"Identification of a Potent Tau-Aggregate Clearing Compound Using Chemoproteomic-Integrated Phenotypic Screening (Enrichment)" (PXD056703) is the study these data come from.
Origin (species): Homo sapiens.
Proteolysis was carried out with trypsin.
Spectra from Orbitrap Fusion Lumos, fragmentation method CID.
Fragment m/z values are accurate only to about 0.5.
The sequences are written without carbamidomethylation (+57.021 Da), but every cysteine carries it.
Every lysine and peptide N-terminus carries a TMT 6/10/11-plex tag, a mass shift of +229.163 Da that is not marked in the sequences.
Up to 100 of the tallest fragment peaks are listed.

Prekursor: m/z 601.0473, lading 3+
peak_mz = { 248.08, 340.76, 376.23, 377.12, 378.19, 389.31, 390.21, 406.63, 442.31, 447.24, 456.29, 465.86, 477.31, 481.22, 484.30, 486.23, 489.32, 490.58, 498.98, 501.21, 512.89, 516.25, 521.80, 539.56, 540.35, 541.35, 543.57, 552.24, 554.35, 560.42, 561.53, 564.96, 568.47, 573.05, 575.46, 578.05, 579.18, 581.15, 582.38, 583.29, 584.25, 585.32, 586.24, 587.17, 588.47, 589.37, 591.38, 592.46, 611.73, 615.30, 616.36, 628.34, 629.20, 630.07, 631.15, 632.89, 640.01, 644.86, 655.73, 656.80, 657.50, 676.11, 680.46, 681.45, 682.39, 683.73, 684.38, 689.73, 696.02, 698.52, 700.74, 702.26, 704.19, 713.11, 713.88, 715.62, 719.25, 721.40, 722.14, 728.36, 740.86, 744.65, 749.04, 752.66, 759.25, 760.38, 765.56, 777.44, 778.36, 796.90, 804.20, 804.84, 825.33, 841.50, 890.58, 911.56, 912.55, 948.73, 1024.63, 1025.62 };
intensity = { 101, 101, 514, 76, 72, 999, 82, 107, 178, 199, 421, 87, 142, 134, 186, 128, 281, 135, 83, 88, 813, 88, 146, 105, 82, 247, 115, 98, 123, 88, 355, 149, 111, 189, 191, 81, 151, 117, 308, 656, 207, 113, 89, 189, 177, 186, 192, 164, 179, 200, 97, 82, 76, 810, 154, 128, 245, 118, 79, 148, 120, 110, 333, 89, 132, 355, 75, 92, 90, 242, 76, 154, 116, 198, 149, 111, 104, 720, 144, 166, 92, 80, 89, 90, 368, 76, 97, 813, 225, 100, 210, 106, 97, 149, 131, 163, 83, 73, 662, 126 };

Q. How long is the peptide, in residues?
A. Number of residues: 14.

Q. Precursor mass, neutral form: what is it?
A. 1800.120 Da, the result of (m/z minus 1.00728) times 3.

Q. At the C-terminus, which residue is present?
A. Arginine, R.

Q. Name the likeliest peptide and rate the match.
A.
1. RVETPVLPPVLVPR (prob. 0.99)

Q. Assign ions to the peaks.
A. 484.30 -> y4; 583.29 -> y5 +V; 680.46 -> y6 +P; 777.44 -> y7 +P; 389.31 -> y7++; 890.58 -> y8 +L; 911.56 -> b6; 456.29 -> b6++; 1024.63 -> b7 +L; 512.89 -> b7++; 561.53 -> b8++ +P; 765.56 -> b12++; 584.25 -> y5 M+1; 681.45 -> y6 M+1; 778.36 -> y7 M+1; 912.55 -> b6 M+1; 1025.62 -> b7 M+1

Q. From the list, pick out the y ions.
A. y4, y5, y6, y7 and y8.

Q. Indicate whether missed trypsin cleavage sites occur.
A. The missed-cleavage count is 1, with no cut after R1.

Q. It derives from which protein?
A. Mothers against decapentaplegic homolog 9 (SMAD9, O15198), residues 133 to 146; the same sequence is also encoded elsewhere (other genes: 2).

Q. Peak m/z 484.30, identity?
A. The peak at m/z 484.30 is assigned to y4, which represents the last 4 residues (LVPR), charge 1+.